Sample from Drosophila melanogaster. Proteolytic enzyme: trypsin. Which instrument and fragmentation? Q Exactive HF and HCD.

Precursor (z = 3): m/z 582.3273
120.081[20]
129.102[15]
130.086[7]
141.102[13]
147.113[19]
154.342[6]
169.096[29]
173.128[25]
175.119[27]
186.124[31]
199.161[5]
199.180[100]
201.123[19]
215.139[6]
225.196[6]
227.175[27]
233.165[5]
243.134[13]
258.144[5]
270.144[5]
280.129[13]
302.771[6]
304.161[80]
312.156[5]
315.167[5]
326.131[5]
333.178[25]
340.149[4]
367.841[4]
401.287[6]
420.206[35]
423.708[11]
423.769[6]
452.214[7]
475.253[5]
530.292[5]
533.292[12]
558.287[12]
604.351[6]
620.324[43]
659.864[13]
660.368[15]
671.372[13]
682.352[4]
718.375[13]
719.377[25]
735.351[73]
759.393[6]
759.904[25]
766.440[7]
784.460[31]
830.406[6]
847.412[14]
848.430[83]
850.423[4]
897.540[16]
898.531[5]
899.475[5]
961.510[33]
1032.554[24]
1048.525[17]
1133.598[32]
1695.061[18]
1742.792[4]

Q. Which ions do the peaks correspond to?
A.
y1 147.11
y3 333.18
y4 420.21
y5 533.29
y6 620.32
y7 735.35
y8 848.43
y9 961.51
y10 1032.55
y11 1133.60
y12^2 659.86
y14^2 759.90
b2 227.18
b7 784.46
b8 897.54
y1-H2O 129.10
y1-NH3 130.09
y2-H2O 258.14
y3-H2O 315.17
b7-H2O 766.44
a2 199.18
internal SL-CO 173.13
internal SL 201.12
y12^2 iso1 660.37

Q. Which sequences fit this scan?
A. LLAEK[Carbamidomethyl]TALLDSLSGEK (0.90)

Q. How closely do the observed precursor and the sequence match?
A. The error is -1.0 ppm relative to the theoretical m/z of 582.3279.